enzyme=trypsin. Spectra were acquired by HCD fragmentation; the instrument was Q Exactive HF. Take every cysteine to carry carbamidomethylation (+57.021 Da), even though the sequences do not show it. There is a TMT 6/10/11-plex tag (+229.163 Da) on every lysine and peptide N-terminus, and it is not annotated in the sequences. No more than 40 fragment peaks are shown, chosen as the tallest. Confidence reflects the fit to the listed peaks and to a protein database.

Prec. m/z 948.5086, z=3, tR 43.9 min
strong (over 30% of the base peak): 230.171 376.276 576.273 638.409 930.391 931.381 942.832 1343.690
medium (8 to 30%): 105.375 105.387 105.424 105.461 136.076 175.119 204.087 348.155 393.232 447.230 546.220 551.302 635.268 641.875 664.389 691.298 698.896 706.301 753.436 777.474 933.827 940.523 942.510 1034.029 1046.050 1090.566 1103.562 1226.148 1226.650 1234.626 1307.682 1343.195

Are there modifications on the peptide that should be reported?
No.

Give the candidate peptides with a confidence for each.
1. YGTLIYTNYENGKDDYVK [0.99]

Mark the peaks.
- 136.076: Imm-Y
- 230.171: tag ion
- 376.276: y1
- 393.232: b1
- 551.302: b3
- 638.409: y3
- 641.875: y7++
- 664.389: b4
- 698.896: y8++
- 753.436: y4
- 777.474: b5
- 942.510: precursor-H2O+++
- 942.832: precursor-NH3+++
- 1034.029: y13++
- 1046.050: b14++
- 1090.566: y14++
- 1103.562: b15++
- 1226.148: y17++
- 1226.650: y17++ iso1
- 1234.626: b17++

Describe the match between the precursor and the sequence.
The m/z calculates to 948.5072, so the error is +1.5 ppm.

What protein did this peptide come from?
Glutathione S-transferase P (Gstp1, P04906), residues 104 to 121.